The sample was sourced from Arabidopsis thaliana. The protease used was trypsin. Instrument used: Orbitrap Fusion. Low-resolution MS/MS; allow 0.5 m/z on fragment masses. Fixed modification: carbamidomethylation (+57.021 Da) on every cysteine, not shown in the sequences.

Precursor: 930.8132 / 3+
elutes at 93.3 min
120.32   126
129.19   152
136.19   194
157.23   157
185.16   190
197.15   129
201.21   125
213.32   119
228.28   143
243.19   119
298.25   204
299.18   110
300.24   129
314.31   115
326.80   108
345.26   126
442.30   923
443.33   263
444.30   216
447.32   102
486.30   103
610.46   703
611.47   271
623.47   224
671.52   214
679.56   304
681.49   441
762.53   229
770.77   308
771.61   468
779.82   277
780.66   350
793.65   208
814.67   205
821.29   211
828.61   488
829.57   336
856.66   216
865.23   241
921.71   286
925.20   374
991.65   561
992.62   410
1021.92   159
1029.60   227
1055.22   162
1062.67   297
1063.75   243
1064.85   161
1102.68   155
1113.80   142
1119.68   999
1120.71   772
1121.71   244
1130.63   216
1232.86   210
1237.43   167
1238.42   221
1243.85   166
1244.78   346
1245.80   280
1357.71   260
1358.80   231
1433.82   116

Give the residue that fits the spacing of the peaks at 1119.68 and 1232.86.
The match is leucine or isoleucine (L/I): gap 113.18, residue mass 113.08.

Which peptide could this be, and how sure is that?
AIIGFHGFADTNLNSLGAYFAPAPPTK
Confidence in the match: confident, 99%

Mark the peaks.
120.32 imm. F | 129.19 y1-H2O | 136.19 imm. Y | 157.23 a2 | 185.16 b2 | 298.25 b3 | 345.26 y3 | 442.30 y4 | 443.33 y4 isotope | 610.46 y6 | 679.56 b13++ | 681.49 y7 | 828.61 y8 | 829.57 y8 isotope | 865.23 b17++ | 925.20 precursor-H2O+++ | 991.65 y9 | 992.62 y9 isotope | 1029.60 b10 | 1062.67 y10 | 1063.75 y10 isotope | 1102.68 y11-NH3 or a11 | 1119.68 y11 | 1120.71 y11 isotope | 1130.63 b11 | 1232.86 y12 | 1238.42 y24-H2O++ | 1244.78 b12 | 1245.80 b12 isotope | 1357.71 b13 | 1358.80 b13 isotope | 1433.82 y14

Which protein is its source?
Jacalin-related lectin 4 (JAL4, Q9LQ31), residues 127 to 153 (shared; other genes: 1).

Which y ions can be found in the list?
y3, y4, y6, y7, y8, y9, y10, y11, y12 and y14.